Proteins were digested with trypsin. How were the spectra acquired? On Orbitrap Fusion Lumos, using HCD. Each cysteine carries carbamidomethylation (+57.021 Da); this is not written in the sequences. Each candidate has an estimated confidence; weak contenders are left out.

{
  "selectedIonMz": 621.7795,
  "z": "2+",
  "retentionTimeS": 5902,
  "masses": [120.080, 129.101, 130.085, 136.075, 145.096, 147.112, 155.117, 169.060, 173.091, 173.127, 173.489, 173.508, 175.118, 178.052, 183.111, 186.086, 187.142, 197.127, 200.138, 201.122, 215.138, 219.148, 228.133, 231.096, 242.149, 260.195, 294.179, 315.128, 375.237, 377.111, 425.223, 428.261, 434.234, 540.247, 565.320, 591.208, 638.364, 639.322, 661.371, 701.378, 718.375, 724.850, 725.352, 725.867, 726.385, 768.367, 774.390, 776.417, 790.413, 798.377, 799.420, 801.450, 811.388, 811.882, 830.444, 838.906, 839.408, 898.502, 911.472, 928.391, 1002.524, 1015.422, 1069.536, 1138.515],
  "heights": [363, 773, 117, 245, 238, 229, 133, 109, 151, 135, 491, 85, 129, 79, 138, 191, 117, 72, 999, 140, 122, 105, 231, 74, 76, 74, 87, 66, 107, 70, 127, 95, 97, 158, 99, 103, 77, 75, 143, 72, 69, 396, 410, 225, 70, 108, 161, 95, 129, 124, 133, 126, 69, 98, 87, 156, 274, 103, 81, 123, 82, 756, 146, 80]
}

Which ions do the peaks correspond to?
[(120.080, "imm. F"), (129.101, "y1-H2O"), (130.085, "y1-NH3"), (147.112, "y1"), (200.138, "a2"), (228.133, "b2"), (294.179, "y2"), (377.111, "int SCE"), (425.223, "y3"), (540.247, "y4"), (639.322, "y5"), (768.367, "y6"), (928.391, "y7"), (1015.422, "y8")]

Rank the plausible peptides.
NISCEVDMFK (prob. 99%)

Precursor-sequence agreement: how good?
Calculated m/z 621.7783 implies an error of +1.9 ppm.

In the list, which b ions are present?
b2.